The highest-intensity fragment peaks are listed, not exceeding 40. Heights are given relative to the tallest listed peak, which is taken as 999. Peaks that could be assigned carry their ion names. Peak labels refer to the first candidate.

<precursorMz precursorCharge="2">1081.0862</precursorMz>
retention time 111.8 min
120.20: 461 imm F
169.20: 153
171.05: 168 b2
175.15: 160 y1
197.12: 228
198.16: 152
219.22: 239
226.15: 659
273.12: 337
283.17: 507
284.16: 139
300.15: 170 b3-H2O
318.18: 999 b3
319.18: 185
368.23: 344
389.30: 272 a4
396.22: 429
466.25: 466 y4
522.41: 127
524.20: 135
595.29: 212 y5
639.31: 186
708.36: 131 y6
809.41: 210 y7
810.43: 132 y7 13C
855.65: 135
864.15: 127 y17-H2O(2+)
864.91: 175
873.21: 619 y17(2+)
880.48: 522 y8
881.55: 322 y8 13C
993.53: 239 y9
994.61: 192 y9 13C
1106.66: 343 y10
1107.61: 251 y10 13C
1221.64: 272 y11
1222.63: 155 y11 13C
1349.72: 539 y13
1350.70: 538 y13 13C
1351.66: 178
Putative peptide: IGFVPQGIGADLIATIEGFSR (confident)
Modifications: none; Chemical formula: C99H157N25O29; Matched intensity: 64%; Cleavages seen: 13 of 20; Protein: Acetyl-CoA acetyltransferase (MSMEG_5721, A0R466); Protein's organism: Mycolicibacterium smegmatis

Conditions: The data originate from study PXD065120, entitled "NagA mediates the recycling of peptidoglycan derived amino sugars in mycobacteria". The biological source of the sample is Mycolicibacterium smegmatis. Recorded for this sample: material: whole cells; medium: Middlebrook 7H9; time: mid-exponential phase (OD600 0.8); genotype: wild type. Digestion was done with trypsin. Which instrument? Orbitrap Fusion. Fragment masses are of low resolution, good to about 0.5 m/z.